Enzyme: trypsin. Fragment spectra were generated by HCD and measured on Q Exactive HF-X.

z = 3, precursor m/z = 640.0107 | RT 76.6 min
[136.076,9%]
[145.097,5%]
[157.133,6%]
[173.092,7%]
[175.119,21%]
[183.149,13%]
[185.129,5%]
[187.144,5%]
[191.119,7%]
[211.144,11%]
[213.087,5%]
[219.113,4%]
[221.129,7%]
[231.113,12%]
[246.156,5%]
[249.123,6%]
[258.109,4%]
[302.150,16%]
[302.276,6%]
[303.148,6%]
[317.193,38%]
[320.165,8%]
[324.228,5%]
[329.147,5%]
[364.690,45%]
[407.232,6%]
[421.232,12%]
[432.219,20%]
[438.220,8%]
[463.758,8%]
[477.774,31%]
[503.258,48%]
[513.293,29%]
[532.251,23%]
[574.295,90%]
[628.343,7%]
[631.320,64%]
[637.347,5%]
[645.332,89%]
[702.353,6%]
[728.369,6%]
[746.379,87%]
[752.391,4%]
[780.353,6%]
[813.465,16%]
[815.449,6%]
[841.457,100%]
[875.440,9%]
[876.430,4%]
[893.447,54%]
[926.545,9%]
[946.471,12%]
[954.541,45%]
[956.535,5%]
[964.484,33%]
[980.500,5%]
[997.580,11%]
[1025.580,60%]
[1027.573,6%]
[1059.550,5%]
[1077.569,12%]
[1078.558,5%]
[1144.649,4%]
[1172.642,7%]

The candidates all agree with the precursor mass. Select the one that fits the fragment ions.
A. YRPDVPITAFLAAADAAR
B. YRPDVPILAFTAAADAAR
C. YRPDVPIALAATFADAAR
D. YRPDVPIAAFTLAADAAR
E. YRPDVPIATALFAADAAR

The answer is B, YRPDVPILAFTAAADAAR.

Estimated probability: 99%
Peaks accounted for:
ion	m/z
Y immonium	136.076
internal-TA-CO	145.097
internal-LA-CO	157.133
internal-TA	173.092
y1	175.119
internal-PI-CO	183.149
internal-LA	185.129
internal-AF-CO	191.119
internal-PI	211.144
internal-PD	213.087
internal-AF	219.113
internal-FT-CO	221.129
internal-FT-H2O	231.113
y2	246.156
internal-FT	249.123
internal-AAD	258.109
b2-NH3	303.148
y3	317.193
internal-PIL	324.228
internal-AAAD	329.147
b6^2	364.690
b7^2	421.232
y4	432.219
y9-H2O^2	438.220
b8^2	477.774
y5	503.258
b9^2	513.293
b4	532.251
y6	574.295
b11-H2O^2	628.343
b5	631.320
b11^2	637.347
y7	645.332
b6	728.369
y8	746.379
a7	813.465
b7	841.457
y9-H2O	875.440
y9-NH3	876.430
y9	893.447
a8	926.545
y10-H2O	946.471
b8	954.541
y10	964.484
a9	997.580
b9	1025.580
y11-H2O	1059.550
y11	1077.569
a10	1144.649
b10	1172.642